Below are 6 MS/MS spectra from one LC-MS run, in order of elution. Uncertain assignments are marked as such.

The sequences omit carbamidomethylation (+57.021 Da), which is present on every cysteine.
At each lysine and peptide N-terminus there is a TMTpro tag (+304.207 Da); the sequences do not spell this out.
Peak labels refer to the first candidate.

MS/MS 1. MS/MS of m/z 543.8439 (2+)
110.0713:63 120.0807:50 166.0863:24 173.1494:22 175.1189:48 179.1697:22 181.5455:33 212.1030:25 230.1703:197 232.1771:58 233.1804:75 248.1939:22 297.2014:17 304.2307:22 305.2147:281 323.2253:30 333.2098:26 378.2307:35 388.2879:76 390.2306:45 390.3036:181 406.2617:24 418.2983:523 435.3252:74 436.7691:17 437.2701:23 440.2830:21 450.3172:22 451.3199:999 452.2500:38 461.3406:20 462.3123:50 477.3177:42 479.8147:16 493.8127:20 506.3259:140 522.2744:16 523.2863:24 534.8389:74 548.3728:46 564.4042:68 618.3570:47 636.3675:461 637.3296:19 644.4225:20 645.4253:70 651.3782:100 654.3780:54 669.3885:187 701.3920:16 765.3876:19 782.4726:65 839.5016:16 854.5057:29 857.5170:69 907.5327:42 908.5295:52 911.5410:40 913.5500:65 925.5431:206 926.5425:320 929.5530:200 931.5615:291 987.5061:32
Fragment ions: none
Top candidate: unknown

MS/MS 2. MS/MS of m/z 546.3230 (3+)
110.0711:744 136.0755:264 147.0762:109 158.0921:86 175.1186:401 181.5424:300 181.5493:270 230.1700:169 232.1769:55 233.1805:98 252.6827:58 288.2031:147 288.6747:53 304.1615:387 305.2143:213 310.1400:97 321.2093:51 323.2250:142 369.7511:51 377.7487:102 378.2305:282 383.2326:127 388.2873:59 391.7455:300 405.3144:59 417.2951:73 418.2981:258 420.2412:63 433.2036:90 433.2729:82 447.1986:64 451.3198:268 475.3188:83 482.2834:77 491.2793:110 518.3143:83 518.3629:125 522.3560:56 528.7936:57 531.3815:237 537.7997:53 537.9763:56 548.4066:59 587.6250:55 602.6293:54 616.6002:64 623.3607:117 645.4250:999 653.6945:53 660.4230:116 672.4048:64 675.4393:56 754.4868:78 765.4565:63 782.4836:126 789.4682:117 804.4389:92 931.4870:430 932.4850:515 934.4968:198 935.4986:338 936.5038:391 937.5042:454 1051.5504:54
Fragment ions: none
Top candidate: none found

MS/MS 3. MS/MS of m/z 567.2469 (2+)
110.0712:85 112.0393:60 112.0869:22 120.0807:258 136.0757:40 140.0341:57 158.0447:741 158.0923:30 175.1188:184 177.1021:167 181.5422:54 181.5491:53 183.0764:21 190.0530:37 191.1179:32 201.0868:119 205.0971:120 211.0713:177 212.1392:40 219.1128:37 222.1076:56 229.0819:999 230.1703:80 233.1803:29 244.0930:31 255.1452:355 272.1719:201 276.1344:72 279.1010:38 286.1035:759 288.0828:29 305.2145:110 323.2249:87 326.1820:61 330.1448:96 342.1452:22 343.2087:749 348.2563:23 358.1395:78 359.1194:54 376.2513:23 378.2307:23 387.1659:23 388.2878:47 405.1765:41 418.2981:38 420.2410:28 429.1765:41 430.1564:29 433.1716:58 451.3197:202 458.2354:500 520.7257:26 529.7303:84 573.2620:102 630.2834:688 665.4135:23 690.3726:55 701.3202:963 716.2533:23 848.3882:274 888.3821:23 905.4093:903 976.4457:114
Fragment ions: none
Top candidate: none found

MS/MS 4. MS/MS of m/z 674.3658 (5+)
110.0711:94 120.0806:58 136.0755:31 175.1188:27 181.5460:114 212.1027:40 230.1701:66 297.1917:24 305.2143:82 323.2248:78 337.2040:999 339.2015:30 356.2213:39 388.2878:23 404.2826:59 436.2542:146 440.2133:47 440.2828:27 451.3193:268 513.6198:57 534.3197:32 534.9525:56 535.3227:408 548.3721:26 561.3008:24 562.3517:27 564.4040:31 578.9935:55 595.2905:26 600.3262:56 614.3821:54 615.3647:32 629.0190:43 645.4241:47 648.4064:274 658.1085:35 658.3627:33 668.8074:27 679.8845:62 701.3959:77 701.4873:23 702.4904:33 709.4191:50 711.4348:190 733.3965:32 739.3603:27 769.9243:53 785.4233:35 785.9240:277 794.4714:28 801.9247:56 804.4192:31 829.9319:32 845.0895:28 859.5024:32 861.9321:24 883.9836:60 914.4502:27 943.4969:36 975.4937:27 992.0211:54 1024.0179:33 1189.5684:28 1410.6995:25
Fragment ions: none
Top candidate: none found

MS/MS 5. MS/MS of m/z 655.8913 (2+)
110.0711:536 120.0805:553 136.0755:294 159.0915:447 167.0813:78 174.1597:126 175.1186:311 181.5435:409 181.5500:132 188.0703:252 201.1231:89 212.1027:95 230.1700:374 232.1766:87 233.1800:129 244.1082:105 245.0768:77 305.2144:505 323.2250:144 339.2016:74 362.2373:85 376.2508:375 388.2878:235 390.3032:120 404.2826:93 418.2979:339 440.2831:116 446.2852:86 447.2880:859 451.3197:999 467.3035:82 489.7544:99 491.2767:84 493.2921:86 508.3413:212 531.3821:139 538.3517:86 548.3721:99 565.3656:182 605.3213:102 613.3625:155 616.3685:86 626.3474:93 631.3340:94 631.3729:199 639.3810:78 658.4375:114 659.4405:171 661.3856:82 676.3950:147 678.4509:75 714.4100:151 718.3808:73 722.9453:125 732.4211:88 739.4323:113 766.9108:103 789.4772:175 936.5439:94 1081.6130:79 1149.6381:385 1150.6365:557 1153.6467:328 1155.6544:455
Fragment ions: none
Top candidate: unassigned

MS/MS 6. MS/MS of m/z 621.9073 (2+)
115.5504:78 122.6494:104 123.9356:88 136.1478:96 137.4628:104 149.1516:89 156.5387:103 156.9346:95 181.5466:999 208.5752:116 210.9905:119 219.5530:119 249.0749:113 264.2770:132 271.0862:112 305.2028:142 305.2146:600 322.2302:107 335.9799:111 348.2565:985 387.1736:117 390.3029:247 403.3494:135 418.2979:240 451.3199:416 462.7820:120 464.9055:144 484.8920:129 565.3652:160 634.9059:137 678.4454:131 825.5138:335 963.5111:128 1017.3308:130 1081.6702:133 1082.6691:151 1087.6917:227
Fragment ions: none
Top candidate: unidentified

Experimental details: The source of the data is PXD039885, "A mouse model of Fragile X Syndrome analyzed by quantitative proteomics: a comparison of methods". Organism of origin: Mus musculus. Conditions of this sample: material: cerebellum; tmt mix: wild type and Fmr1 knockout. Digested with trypsin. Run on Orbitrap Eclipse, fragmented with HCD.